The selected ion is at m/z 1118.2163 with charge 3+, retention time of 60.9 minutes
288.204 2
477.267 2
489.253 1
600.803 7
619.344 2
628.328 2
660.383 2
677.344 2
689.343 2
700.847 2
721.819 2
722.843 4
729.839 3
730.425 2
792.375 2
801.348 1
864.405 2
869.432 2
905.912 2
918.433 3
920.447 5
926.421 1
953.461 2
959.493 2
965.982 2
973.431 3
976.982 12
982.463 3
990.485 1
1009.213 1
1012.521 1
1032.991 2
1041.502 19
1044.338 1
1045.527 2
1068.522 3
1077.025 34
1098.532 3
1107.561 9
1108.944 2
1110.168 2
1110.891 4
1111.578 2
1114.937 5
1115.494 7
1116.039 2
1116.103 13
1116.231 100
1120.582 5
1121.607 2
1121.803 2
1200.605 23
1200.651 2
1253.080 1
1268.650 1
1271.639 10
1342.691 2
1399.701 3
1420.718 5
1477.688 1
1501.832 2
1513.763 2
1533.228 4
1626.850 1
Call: NLGYQNQPEHQAFAQLLEAPQEDAQMIIR 90%
PTMs: none
Elemental formula: C146H226N42O47S
Calculated monoisotopic mass: 3351.6306 Da
Error: -1.1 ppm
Backbone bonds with an ion: 7 of 28
Order taken from the database: N1-Q15, P20-A24, Q25-I27, I28-R29
Annotated peaks:
y2	288.204
y10++	600.803
y5	660.383
y12++	700.847
b7-NH3	801.348
y15-NH3++	869.432
b16++	920.447
b17++	976.982
b18-NH3++	1032.991
b18++	1041.502
b19-NH3++	1068.522
b19++	1077.025
y10	1200.605
y11	1271.639
y13	1513.763
b27++	1533.228
y14	1626.850

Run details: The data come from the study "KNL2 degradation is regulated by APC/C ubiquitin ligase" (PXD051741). Material from Arabidopsis thaliana was analysed. Recorded for this sample: extract: IgG bead affinity purification, in-gel tryptic digest. Proteolytic enzyme: trypsin. MS/MS acquired on maXis.